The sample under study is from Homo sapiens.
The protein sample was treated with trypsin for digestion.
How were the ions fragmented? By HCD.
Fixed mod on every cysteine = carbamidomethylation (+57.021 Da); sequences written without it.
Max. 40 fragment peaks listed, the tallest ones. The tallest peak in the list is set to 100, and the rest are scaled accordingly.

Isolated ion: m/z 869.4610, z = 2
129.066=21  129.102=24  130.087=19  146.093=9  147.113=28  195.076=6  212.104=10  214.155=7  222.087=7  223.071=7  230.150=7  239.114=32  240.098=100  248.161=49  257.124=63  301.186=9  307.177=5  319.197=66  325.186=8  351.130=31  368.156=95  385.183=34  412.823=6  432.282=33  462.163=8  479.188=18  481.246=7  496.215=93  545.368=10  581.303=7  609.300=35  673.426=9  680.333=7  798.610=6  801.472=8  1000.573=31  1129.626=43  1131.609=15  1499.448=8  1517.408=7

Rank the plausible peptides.
[Gln->pyro-Glu]-QQQQIEAQQQLLATK
Estimated probability: 99%

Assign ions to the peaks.
129.102 -> y1-18; 130.087 -> y1-17; 147.113 -> y1; 212.104 -> a2; 222.087 -> b2-18; 223.071 -> b2-17; 230.150 -> y2-18; 240.098 -> b2; 248.161 -> y2; 257.124 -> int. QQ; 301.186 -> y3-18; 319.197 -> y3; 351.130 -> b3-17; 368.156 -> b3; 385.183 -> int. QQQ; 432.282 -> y4; 479.188 -> b4-17; 496.215 -> b4; 545.368 -> y5; 581.303 -> a5; 609.300 -> b5; 673.426 -> y6; 1000.573 -> y9; 1129.626 -> y10

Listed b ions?
b2, b3, b4 and b5.

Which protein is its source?
Apoptosis-stimulating of p53 protein 2 (TP53BP2, Q13625), residues 138 to 152.

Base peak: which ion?
Peak at m/z 240.098, assigned b2: the first 2 residues (QQ), charge 1+.

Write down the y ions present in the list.
y1, y2, y3, y4, y5, y6, y9 and y10.